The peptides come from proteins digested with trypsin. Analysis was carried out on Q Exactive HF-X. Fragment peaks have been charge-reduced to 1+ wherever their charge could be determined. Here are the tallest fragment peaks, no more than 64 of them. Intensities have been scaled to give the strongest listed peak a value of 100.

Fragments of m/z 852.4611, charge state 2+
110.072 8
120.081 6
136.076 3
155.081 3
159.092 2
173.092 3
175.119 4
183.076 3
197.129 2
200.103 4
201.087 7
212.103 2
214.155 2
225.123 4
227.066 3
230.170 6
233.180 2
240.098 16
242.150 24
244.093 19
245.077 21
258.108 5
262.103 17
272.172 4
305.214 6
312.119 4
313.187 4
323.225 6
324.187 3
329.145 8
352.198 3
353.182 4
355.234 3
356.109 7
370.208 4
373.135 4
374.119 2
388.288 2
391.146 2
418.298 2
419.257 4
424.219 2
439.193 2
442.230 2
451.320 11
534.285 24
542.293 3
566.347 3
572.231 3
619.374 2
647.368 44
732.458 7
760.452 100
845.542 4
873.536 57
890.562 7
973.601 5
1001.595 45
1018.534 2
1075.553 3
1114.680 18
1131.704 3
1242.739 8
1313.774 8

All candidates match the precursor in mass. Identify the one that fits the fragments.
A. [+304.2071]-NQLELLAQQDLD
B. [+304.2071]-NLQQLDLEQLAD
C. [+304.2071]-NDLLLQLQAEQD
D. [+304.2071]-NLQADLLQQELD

Answer: C
b and y ions matched: 1 for A, 1 for B, 11 for C and 1 for D.

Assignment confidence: confident
Interpreted peaks: 760.452 b4, 873.536 b5, 1001.595 b6, 647.368 b3, 242.150 int. LQ, 534.285 b2, 245.077 y2-NH3, 244.093 y2-H2O, 1114.680 b7, 262.103 y2, 240.098 int. EQ-H2O, 1313.774 b9, 1242.739 b8, 329.145 int. QAE, 732.458 a4, 201.087 int. AE, 305.214 intact tag, 258.108 int. EQ, 973.601 a6, 313.187 int. LQA, 419.257 b1, 200.103 int. QA, 845.542 a5, 370.208 int. QLQ, 373.135 y3-H2O, 173.092 int. AE-CO, 355.234 int. LLQ, 572.231 y5-H2O, 183.076 int. AE-H2O, 374.119 y3-NH3, 619.374 a3, 391.146 y3, 214.155 int. LQ-CO, 442.230 int. LQAE